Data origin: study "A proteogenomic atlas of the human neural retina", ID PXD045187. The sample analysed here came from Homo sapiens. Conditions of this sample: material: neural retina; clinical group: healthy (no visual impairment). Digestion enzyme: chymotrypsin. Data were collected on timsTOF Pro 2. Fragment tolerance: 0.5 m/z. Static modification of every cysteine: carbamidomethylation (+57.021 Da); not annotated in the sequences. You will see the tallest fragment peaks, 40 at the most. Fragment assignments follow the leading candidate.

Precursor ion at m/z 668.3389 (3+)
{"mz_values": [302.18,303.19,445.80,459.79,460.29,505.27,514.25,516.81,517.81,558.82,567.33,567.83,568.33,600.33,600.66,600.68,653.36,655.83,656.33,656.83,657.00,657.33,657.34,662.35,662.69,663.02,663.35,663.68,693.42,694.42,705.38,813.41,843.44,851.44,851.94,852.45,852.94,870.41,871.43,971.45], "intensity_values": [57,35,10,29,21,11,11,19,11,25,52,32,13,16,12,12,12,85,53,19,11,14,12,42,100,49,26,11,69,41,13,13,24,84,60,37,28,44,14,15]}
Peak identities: 302.18 = y2, 514.25 = y4, 813.41 = y7, 870.41 = y8, 971.45 = y9, 655.83 = y12++, 705.38 = y13++, 693.42 = b6, 459.79 = b8++, 516.81 = b9++, 567.33 = b10++, 851.44 = b16++, 600.66 = b17+++, 662.69 = precursor-H2O+++, 694.42 = b6 M+1, 871.43 = y8 M+1
Proposed peptides:
- VKHQTVPQNTGGKNPDPW: probable, 90%
Modifications: none | Molecular formula: C88H135N27O27 | Calculated monoisotopic mass: 2002.0021 Da | Share of listed intensity explained: 53% | Backbone bonds with an ion: 9 of 17 | Protein match: Serotransferrin (TF, P02787) | Species: Homo sapiens | Residues the ladder does not order: V1-T5, P7-Q8, G12-N14, P15-D16